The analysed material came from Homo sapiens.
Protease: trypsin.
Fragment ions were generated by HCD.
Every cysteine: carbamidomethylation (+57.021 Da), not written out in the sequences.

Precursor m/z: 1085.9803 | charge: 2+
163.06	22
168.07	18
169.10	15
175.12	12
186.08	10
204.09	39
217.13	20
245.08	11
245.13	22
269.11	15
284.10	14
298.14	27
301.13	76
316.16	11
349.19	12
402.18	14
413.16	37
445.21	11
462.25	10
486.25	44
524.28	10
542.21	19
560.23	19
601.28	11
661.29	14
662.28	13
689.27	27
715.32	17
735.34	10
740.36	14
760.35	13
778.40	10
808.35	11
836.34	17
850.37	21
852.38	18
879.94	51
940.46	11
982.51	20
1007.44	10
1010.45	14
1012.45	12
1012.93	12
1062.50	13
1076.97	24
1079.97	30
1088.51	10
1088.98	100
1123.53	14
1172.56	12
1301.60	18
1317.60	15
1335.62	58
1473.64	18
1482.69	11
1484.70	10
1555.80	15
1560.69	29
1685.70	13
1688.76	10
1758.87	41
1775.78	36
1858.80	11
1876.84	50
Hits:
#1 FPAEDEFPDLSAHNN[+0.9840]HMAK | 99%
Error: +1.6 ppm | Bonds covered: 15 of 18 | Protein: Creatine kinase B-type (CKB, P12277) | Organism: Homo sapiens | Observed mass: 2169.946 Da | Order not shown by the fragments: P8-D9, S11-A12, M17-A18
Ion assignments:
349.19	y3
486.25	y4
601.28	y5
715.32	y6
852.38	y7
1010.45	y9
1123.53	y10
1335.62	y12
1482.69	y13
1012.45	y18++
245.13	b2
316.16	b3
445.21	b4
560.23	b5
689.27	b6
836.34	b7
1685.70	b15
1012.93	b18++
1317.60	y12-H2O
217.13	a2
661.29	a6
808.35	a7
1076.97	p-H2O++
298.14	internal PAE
413.16	internal PAED
542.21	internal PAEDE